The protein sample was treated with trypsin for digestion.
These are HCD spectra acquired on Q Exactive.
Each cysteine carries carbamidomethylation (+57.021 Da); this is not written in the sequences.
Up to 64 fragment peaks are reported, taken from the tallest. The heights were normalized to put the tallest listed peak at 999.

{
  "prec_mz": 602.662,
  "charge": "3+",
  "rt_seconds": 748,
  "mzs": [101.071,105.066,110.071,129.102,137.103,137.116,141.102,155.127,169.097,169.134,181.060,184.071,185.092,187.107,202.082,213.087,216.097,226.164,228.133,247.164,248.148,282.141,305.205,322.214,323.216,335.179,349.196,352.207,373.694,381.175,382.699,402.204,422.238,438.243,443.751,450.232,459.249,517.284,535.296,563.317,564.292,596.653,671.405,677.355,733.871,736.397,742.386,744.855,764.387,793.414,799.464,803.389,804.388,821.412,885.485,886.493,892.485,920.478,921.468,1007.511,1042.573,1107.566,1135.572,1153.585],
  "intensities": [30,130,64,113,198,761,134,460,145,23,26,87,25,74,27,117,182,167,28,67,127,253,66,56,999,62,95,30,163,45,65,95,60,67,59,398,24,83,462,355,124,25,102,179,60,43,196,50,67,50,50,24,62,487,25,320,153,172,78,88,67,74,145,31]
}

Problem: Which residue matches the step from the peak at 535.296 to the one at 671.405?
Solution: Observed 136.109, residue mass 136.109, matched to lysine (K) with a heavy SILAC label.

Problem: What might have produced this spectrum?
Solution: R(+10)DPALNSGVSQK(+8)PDPAK(+8)
Probability: 99%
Other possibilities: none

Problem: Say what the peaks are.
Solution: 101.07 (Q immonium) | 137.12 (y1-H2O) | 141.10 (PA-CO internal) | 155.13 (y1) | 169.10 (PA internal) | 184.07 (NS-H2O internal) | 185.09 (DP-CO internal) | 187.11 (VS internal) | 202.08 (NS internal) | 213.09 (DP internal) | 216.10 (SQ internal) | 226.16 (y2) | 228.13 (LN internal) | 282.14 (b2) | 305.21 (y3-H2O) | 323.22 (y3) | 349.20 (K(+8)PD internal) | 352.21 (SQK(+8) internal) | 373.69 (b7-H2O^2) | 381.18 (PDPA internal) | 382.70 (b7^2) | 402.20 (b8-H2O^2) | 422.24 (a4) | 438.24 (y4) | 443.75 (y8^2) | 450.23 (b4) | 517.28 (y5-H2O) | 535.30 (y5) | 563.32 (b5) | 596.65 (parent-H2O^3) | 671.41 (y6) | 677.36 (b6) | 733.87 (b14-NH3^2) | 736.40 (a7) | 742.39 (b14^2) | 764.39 (b7) | 793.41 (a8) | 799.46 (y7) | 804.39 (b8-NH3) | 821.41 (b8) | 886.49 (y8) | 892.49 (a9) | 920.48 (b9) | 1007.51 (b10) | 1135.57 (b11)

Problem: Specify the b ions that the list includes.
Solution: b2, b4, b5, b6, b7, b8, b9, b10, b11 and b14.

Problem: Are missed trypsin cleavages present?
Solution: None.

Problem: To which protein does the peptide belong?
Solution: DNA topoisomerase 2-alpha (TOP2A, P11388), residues 1443 to 1459.

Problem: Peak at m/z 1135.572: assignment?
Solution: Peak m/z 1135.572 -> b11: the first 11 residues (RDPALNSGVSQ), charge 1+.